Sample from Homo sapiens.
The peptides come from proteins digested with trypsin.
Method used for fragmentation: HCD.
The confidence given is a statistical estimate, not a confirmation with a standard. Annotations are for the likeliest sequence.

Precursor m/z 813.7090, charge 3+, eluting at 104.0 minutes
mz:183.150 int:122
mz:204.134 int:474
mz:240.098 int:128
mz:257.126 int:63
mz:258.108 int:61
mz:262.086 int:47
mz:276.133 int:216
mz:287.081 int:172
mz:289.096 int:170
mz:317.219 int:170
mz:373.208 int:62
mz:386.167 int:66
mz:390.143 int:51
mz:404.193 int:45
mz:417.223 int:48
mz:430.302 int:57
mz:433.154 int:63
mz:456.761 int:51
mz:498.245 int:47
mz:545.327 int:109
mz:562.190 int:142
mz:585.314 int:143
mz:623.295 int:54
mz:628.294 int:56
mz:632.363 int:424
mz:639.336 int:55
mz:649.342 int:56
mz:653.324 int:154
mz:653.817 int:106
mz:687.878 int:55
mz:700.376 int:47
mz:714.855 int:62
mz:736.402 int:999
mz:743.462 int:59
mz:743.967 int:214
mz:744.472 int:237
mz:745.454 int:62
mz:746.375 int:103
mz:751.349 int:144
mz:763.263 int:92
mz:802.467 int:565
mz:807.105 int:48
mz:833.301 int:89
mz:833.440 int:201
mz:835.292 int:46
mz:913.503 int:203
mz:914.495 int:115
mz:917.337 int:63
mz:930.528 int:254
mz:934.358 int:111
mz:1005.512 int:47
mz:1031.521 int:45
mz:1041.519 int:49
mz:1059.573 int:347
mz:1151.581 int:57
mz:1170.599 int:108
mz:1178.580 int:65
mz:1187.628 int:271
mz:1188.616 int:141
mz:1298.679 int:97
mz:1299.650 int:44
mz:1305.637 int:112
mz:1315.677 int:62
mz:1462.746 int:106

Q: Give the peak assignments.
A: 204.13 y2, 317.22 y3, 430.30 y4, 545.33 y5, 632.36 y6, 745.45 y7, 802.47 y8, 930.53 y9, 1059.57 y10, 1187.63 y11, 1315.68 y12, 1462.75 y13, 433.15 b3, 562.19 b4, 763.26 b6, 913.50 y9-NH3, 456.76 y9-H2O++, 1170.60 y11-NH3, 585.31 y11-H2O++, 1298.68 y12-NH3, 649.34 y12-H2O++, 287.08 b2-H2O, 240.10 internal QE-H2O, 257.13 internal QQ, 258.11 internal QE, 276.13 internal FQ, 289.10 internal C[Carbamidomethyl]Q, 386.17 internal QQE, 404.19 internal FQQ

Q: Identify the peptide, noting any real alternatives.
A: [Carbamyl]-TC[Carbamidomethyl]QENSDVFQQEQGISDLLGK, high, 99%